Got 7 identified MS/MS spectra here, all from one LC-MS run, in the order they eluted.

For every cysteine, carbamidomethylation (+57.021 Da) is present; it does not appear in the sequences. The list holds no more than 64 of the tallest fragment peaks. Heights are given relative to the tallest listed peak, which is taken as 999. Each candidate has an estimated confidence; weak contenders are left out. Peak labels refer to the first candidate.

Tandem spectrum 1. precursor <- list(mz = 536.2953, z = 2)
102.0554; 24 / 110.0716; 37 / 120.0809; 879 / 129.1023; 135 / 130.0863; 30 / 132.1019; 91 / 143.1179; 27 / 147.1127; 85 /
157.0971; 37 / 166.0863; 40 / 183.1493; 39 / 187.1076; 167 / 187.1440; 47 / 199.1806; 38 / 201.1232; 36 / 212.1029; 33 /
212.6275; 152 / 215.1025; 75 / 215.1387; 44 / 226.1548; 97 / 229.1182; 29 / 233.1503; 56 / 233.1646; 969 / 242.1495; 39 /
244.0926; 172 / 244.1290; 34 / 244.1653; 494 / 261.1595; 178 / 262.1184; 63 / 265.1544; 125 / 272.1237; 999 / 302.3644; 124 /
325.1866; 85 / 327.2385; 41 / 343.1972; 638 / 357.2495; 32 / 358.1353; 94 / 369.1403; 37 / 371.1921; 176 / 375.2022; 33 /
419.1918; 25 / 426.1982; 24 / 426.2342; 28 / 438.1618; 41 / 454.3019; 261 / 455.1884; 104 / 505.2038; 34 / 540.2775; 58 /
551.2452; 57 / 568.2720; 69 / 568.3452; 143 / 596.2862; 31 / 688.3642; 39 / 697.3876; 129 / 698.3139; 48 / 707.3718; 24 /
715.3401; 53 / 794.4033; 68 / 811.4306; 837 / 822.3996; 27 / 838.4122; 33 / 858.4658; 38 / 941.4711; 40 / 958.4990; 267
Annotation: 102.0554 -> imm. E, 120.0809 -> imm. F, 129.1023 -> y1-H2O, 130.0863 -> y1-NH3, 147.1127 -> y1, 212.1029 -> internal NP, 226.1548 -> y2-H2O, 233.1646 -> a2, 244.0926 -> internal NE, 244.1653 -> y2, 261.1595 -> b2, 262.1184 -> internal FN, 325.1866 -> internal NPL, 357.2495 -> y3, 358.1353 -> internal NEN, 375.2022 -> b3, 454.3019 -> y4, 455.1884 -> internal NENP, 505.2038 -> internal FNEN, 568.3452 -> y5, 697.3876 -> y6, 698.3139 -> b6-NH3, 715.3401 -> b6, 794.4033 -> y7-NH3, 811.4306 -> y7, 941.4711 -> y8-NH3, 958.4990 -> y8
Peptide: LFNENPLPK
Reliability: almost certain
Intensity explained: 60%

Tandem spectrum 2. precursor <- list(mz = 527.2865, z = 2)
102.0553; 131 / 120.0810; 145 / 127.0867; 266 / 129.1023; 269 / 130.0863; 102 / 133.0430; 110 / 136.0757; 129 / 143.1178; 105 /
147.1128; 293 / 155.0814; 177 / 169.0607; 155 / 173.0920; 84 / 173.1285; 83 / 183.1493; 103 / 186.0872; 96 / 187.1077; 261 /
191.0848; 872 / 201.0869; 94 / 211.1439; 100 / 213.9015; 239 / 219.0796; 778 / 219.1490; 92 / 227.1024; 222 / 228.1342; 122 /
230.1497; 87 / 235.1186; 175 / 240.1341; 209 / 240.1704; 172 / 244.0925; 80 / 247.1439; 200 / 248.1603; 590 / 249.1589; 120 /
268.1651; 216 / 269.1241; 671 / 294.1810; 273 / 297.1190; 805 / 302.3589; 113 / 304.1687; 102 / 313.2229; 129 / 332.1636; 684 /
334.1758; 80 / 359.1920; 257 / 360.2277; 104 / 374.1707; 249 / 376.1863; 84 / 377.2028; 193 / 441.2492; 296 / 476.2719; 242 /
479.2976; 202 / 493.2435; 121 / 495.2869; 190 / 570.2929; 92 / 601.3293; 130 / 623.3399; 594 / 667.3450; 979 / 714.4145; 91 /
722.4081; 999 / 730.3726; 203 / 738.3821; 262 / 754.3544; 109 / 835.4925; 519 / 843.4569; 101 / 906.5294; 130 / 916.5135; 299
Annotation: 102.0553 -> imm. E, 120.0810 -> imm. F, 129.1023 -> y1-H2O, 130.0863 -> y1-NH3, 147.1128 -> y1, 155.0814 -> b2-CH4SO, 191.0848 -> a2, 219.0796 -> b2, 219.1490 -> internal VF-CO, 230.1497 -> y2-H2O, 247.1439 -> internal VF, 248.1603 -> y2, 268.1651 -> b3-CH4SO, 304.1687 -> a3, 332.1636 -> b3, 359.1920 -> y3-H2O, 360.2277 -> internal IVF, 376.1863 -> internal FVE, 377.2028 -> y3, 476.2719 -> y4, 495.2869 -> prec-CH4SO++, 623.3399 -> y5, 722.4081 -> y6, 835.4925 -> y7, 843.4569 -> b8-CH4SO, 906.5294 -> y8
Peptide: M[Oxidation]AIVFVETK
Reliability: almost certain
Intensity explained: 50%
Protein's organism: Legionella pneumophila
Further peaks fit a co-eluting peptide: EGGAAPEFFK (2+), giving 244.0925 -> b3, 294.1810 -> y2, 441.2492 -> y3, 570.2929 -> y4, 667.3450 -> y5, 738.3821 -> y6

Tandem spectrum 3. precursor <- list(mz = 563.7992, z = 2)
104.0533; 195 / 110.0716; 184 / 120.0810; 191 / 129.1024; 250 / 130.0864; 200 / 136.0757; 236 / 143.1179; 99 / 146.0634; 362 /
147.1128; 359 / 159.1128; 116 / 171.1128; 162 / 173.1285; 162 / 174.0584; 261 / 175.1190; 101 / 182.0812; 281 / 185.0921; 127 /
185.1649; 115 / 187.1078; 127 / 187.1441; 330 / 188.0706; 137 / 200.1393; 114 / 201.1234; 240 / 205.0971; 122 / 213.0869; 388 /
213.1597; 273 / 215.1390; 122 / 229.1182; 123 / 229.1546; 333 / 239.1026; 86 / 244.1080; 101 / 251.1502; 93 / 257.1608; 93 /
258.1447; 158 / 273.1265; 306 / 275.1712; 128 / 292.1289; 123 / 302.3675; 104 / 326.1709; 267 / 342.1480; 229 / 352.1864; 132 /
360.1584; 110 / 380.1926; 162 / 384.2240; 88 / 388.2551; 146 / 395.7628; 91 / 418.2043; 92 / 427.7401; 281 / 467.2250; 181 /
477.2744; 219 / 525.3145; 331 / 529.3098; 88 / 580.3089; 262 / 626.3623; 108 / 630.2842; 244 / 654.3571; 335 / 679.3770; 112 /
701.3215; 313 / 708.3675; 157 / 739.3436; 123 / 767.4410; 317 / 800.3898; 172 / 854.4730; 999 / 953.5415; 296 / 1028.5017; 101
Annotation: 104.0533 -> imm. M, 110.0716 -> imm. H, 129.1024 -> y1-H2O, 130.0864 -> y1-NH3, 146.0634 -> a1, 147.1128 -> y1, 159.1128 -> internal VS-CO, 173.1285 -> internal SL-CO, 174.0584 -> b1, 187.1078 -> internal VS, 201.1234 -> internal SL, 251.1502 -> internal HI, 257.1608 -> y2-H2O, 258.1447 -> y2-NH3, 273.1265 -> b2, 275.1712 -> y2, 342.1480 -> b3-H2O, 360.1584 -> b3, 380.1926 -> internal LEH, 384.2240 -> y6++, 388.2551 -> y3, 427.7401 -> y7++, 467.2250 -> internal SLEH, 477.2744 -> y8++, 525.3145 -> y4, 654.3571 -> y5, 739.3436 -> b6, 767.4410 -> y6, 854.4730 -> y7, 953.5415 -> y8
Peptide: [Acetyl]-MVSLEHIQK
Reliability: almost certain
Intensity explained: 55%

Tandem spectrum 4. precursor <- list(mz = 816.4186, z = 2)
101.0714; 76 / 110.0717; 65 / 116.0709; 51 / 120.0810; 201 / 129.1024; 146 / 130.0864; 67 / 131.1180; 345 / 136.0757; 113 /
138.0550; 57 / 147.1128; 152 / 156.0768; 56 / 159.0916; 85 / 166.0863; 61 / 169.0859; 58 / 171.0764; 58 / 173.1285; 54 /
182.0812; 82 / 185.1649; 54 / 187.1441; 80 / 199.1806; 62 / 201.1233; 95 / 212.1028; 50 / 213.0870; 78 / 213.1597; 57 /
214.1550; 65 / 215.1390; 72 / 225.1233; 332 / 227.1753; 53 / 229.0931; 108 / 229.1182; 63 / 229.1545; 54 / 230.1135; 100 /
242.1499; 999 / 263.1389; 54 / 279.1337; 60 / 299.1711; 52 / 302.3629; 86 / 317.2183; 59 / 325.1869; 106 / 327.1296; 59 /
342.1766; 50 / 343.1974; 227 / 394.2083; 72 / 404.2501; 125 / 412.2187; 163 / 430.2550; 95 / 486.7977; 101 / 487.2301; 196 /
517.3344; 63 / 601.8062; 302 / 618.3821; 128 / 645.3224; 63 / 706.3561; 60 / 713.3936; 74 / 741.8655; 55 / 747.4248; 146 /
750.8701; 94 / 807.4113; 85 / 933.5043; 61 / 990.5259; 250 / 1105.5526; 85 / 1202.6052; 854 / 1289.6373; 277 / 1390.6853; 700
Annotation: 101.0714 -> imm. Q, 129.1024 -> y1-H2O, 130.0864 -> y1-NH3, 147.1128 -> y1, 159.0916 -> imm. W, 173.1285 -> internal LS-CO, 187.1441 -> internal TL-CO, 201.1233 -> internal LS, 212.1028 -> internal QT-H2O, 213.0870 -> internal PD, 214.1550 -> a2, 215.1390 -> internal TL, 225.1233 -> b2-NH3, 230.1135 -> internal QT, 242.1499 -> b2, 317.2183 -> y3, 325.1869 -> b3-H2O, 343.1974 -> b3, 404.2501 -> y4, 412.2187 -> b4-H2O, 517.3344 -> y5, 601.8062 -> y11++, 618.3821 -> y6, 645.3224 -> y12++, 747.4248 -> y7, 750.8701 -> y14-H2O++, 807.4113 -> prec-H2O++, 933.5043 -> y8, 990.5259 -> y9, 1105.5526 -> y10, 1202.6052 -> y11, 1289.6373 -> y12, 1390.6853 -> y13
Peptide: IQTSPDGWETLSGIK
Reliability: almost certain
Intensity explained: 70%

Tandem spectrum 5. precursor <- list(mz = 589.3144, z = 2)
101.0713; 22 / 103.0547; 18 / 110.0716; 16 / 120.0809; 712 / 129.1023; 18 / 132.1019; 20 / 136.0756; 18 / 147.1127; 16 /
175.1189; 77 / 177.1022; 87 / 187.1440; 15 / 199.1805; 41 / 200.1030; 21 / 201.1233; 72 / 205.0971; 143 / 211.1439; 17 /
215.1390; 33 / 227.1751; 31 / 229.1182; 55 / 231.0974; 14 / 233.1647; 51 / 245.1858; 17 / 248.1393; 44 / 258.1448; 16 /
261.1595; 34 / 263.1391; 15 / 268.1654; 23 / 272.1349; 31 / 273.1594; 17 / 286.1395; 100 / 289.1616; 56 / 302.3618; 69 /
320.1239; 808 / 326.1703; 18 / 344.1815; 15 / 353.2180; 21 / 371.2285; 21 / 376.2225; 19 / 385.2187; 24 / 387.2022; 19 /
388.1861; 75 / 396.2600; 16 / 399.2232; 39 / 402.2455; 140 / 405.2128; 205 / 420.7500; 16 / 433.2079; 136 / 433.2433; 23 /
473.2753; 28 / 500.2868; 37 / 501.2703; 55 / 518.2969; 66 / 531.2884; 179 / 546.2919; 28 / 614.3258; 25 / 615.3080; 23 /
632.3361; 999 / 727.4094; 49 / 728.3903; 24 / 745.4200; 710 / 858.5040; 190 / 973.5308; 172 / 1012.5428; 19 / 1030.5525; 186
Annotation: 120.0809 -> imm. F, 175.1189 -> y1, 177.1022 -> a2, 187.1440 -> internal LT-CO, 199.1805 -> internal LL-CO, 201.1233 -> internal DL-CO, 205.0971 -> b2, 215.1390 -> internal LT, 227.1751 -> internal LL, 229.1182 -> internal DL, 231.0974 -> internal TE, 272.1349 -> y2-NH3, 286.1395 -> internal GDL, 289.1616 -> y2, 320.1239 -> b3, 326.1703 -> internal LTE-H2O, 344.1815 -> internal LTE, 385.2187 -> y3-NH3, 399.2232 -> internal GDLL, 402.2455 -> y3, 405.2128 -> a4, 420.7500 -> y7-H2O++, 433.2079 -> b4, 518.2969 -> a5, 531.2884 -> y4, 546.2919 -> b5, 614.3258 -> y5-H2O, 615.3080 -> y5-NH3, 632.3361 -> y5, 727.4094 -> y6-H2O, 728.3903 -> y6-NH3, 745.4200 -> y6, 858.5040 -> y7, 973.5308 -> y8, 1012.5428 -> y9-H2O, 1030.5525 -> y9
Peptide: FGDLLTELNR
Reliability: almost certain
Intensity explained: 88%

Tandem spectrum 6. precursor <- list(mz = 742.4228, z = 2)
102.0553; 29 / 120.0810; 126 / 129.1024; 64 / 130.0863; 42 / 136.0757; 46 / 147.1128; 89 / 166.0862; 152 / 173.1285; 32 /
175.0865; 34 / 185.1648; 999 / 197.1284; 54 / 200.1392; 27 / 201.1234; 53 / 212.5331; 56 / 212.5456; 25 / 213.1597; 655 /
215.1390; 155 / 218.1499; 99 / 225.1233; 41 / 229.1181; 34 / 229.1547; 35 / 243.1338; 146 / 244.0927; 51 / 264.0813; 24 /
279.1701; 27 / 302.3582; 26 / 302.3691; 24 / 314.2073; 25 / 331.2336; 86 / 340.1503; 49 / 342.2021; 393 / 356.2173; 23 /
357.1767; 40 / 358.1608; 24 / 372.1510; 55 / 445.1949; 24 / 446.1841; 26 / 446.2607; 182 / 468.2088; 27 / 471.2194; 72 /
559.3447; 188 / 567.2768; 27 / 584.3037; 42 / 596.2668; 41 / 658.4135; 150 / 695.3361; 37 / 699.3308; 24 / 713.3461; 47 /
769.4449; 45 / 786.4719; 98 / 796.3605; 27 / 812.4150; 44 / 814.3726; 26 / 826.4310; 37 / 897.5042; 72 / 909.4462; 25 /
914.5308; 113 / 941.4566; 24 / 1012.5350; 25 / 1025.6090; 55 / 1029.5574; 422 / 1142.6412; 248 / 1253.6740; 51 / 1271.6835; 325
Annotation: 102.0553 -> imm. E, 129.1024 -> y1-H2O, 130.0863 -> y1-NH3, 147.1128 -> y1, 185.1648 -> a2, 200.1392 -> y2-H2O, 201.1234 -> y2-NH3, 213.1597 -> b2, 215.1390 -> internal IE-CO, 218.1499 -> y2, 225.1233 -> internal IE-H2O, 229.1181 -> internal ID, 243.1338 -> internal IE, 244.0927 -> internal DQ, 314.2073 -> a3, 331.2336 -> y3, 340.1503 -> internal EID-H2O, 342.2021 -> b3, 356.2173 -> internal IEI, 357.1767 -> internal IDQ, 358.1608 -> internal EID, 372.1510 -> internal DQQ, 446.2607 -> y4, 471.2194 -> internal DQQV, 559.3447 -> y5, 658.4135 -> y6, 769.4449 -> y7-NH3, 786.4719 -> y7, 826.4310 -> b7, 897.5042 -> y8-NH3, 914.5308 -> y8, 1012.5350 -> y9-NH3, 1029.5574 -> y9, 1142.6412 -> y10, 1253.6740 -> y11-H2O, 1271.6835 -> y11
Peptide: VIEIDQQVIDLAK
Reliability: almost certain
Intensity explained: 82%

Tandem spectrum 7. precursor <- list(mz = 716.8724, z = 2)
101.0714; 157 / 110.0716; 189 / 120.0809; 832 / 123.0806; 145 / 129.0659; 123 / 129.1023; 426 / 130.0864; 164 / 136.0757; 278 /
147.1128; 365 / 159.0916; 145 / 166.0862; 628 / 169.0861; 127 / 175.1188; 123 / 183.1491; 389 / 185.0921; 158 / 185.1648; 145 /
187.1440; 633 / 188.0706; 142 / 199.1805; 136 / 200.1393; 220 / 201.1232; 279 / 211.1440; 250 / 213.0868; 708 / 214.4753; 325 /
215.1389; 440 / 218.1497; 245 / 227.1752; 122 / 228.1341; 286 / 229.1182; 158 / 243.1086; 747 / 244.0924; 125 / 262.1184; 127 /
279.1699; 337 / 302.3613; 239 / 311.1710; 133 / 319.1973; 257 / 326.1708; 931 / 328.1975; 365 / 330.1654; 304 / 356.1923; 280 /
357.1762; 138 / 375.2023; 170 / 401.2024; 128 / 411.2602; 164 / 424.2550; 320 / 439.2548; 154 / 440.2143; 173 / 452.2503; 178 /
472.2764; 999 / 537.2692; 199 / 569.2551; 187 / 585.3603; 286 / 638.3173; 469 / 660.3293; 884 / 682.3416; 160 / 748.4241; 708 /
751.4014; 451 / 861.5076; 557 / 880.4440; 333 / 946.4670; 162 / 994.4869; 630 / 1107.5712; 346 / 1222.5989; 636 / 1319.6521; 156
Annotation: 129.1023 -> y1-H2O, 130.0864 -> y1-NH3, 147.1128 -> y1, 183.1491 -> a2, 200.1393 -> y2-H2O, 201.1232 -> y2-NH3, 211.1440 -> b2, 218.1497 -> y2, 319.1973 -> y3, 326.1708 -> b3, 357.1762 -> internal LNE, 411.2602 -> a4, 439.2548 -> b4, 440.2143 -> internal PDLN, 537.2692 -> y5, 569.2551 -> internal PDLNE, 638.3173 -> y6, 660.3293 -> y12++, 682.3416 -> b6, 751.4014 -> y7, 880.4440 -> y8, 994.4869 -> y9, 1107.5712 -> y10, 1222.5989 -> y11, 1319.6521 -> y12
Peptide: LPDLNELTSMTAK
Reliability: almost certain
Intensity explained: 41%

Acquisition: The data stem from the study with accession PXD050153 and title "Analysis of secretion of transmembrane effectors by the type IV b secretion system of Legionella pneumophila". The sample was obtained from Legionella pneumophila. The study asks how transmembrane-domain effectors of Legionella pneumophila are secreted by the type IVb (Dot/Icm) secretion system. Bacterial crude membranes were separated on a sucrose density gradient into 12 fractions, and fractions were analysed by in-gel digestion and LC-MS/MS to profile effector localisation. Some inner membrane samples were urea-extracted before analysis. Digested with trypsin. The peptide ions were fragmented by HCD; the mass spectrometer was Q Exactive.